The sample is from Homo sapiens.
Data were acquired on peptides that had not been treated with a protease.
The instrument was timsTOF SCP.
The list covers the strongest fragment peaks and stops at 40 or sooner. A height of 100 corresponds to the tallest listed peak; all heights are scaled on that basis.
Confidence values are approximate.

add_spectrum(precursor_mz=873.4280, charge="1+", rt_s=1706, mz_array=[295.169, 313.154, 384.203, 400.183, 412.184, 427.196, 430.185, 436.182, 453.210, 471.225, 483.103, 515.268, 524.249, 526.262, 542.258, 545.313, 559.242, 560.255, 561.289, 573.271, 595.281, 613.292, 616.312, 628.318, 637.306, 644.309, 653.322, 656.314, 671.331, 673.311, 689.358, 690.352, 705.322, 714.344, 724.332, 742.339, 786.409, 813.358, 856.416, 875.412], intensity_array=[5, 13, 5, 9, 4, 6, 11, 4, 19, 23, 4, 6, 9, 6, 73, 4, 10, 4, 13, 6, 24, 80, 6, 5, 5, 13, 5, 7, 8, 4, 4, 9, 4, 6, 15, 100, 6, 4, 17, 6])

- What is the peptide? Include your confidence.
    SPQSAAAEL: 0.99

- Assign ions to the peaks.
  313.154 (b3), 400.183 (b4), 453.210 (b5-18), 471.225 (b5), 524.249 (b6-18), 526.262 (internal PQSAAA), 542.258 (b6), 561.289 (y6), 595.281 (b7-18), 613.292 (b7), 671.331 (y7-18), 689.358 (y7), 714.344 (a8), 724.332 (b8-18), 742.339 (b8), 786.409 (y8), 856.416 (parent-17)

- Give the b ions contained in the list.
  b3, b4, b5, b6, b7 and b8.

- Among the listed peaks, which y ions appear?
  y6, y7 and y8.

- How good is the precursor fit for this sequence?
  Referenced to the computed m/z of 873.4312, the error is -3.7 ppm.

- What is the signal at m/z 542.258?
  The peak at m/z 542.258 belongs to b6, i.e. the first 6 residues (SPQSAA), charge 1+.